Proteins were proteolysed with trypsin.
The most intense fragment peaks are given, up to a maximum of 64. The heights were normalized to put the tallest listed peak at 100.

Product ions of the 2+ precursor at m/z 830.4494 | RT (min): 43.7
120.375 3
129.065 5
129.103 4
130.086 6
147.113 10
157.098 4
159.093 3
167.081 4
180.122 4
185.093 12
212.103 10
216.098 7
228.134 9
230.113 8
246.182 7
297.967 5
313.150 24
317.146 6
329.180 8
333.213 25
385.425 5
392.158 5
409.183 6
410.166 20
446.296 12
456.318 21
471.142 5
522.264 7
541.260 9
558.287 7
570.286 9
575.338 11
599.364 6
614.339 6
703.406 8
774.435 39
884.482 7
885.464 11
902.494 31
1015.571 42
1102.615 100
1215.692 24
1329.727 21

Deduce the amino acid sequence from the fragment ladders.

Precursor at m/z 830.4494 and 2+, hence neutral mass 1658.884 Da.

Series: y; read from: C-terminus; start: water plus a proton (19.018):
y1 147.113: +128.095 = K
y2 246.182: +99.069 = V
y3 333.213: +87.031 = S
y4 446.296: +113.083 = L/I
y5 575.338: +129.042 = E
y7 774.435: +199.097 = a gap, perhaps A + Q
y8 902.494: +128.059 = Q
y9 1015.571: +113.077 = L/I
y10 1102.615: +87.044 = S
y11 1215.692: +113.077 = L/I
y12 1329.727: +114.035 = N
From: last y ion; to: whole peptide (MH+); difference: 330.16 = a gap, not read here

b-ion series, N-terminus onward, starting at 1.007 (a proton):
b? 129.065: +128.058 = a gap, perhaps Q, or A + G
b? 230.113: +101.048 = T
b? 558.287: +328.174 = a gap, not read here

Between the cleavages of b 230.113 and y 1329.727, by the precursor mass: 101.06 = T

Together the steps give (128.058 Da)TTNLSLQ(199.097 Da)ELSVK, with each open stretch written as its mass. L is written for L/I.

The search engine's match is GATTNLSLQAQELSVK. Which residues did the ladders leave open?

128.058 Da is GA, whose residues add up to 128.059.
199.097 Da is AQ, whose residues add up to 199.096.
Total: 1658.884 Da calculated, 1658.884 Da from the precursor.

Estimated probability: 99%
Labelled peaks: b2 = 129.065, y1-H2O = 129.103, y1-NH3 = 130.086, y1 = 147.113, b3-H2O = 212.103, internal TN = 216.098, internal NL = 228.134, b3 = 230.113, y2 = 246.182, b4-H2O = 313.150, internal TTN = 317.146, internal TNL = 329.180, y3 = 333.213, y4 = 446.296, b6-NH3 = 541.260, b6 = 558.287, y5 = 575.338, y7 = 774.435, y8-H2O = 884.482, y8-NH3 = 885.464, y8 = 902.494, y9 = 1015.571, y10 = 1102.615, y11 = 1215.692, y12 = 1329.727